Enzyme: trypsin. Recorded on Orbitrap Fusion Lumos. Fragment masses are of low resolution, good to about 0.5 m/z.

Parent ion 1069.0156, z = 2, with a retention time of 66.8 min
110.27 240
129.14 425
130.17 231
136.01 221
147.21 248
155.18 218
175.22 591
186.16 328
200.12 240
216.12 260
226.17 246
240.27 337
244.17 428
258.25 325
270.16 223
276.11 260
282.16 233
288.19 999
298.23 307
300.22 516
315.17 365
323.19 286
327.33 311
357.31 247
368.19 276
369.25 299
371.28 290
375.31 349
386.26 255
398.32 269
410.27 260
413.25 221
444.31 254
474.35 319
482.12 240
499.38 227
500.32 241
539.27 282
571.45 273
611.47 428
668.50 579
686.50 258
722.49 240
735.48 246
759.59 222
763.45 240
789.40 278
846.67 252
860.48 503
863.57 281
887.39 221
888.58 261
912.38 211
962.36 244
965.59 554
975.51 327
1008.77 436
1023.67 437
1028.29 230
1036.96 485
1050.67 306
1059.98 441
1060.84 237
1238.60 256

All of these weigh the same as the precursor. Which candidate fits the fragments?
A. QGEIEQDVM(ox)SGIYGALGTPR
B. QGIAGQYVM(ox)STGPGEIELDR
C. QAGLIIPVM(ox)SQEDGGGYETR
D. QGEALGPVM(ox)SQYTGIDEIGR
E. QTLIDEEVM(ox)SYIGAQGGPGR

The answer is D. b and y ions matched in the spectrum: 5 for A, 2 for B, 4 for C, 11 for D and 4 for E.

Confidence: 99%
Identified fragments: 136.01 [Y immonium] | 175.22 [y1] | 186.16 [b2] | 298.23 [b3-NH3] | 315.17 [b3] | 327.33 [y3-H2O] | 368.19 [b4-H2O] | 369.25 [b4-NH3] | 386.26 [b4] | 474.35 [y4] | 499.38 [b5] | 539.27 [b6-NH3] | 735.48 [b8-NH3] | 759.59 [y7] | 860.48 [y8] | 1023.67 [y9] | 1059.98 [p-H2O 2+] | 1238.60 [y11]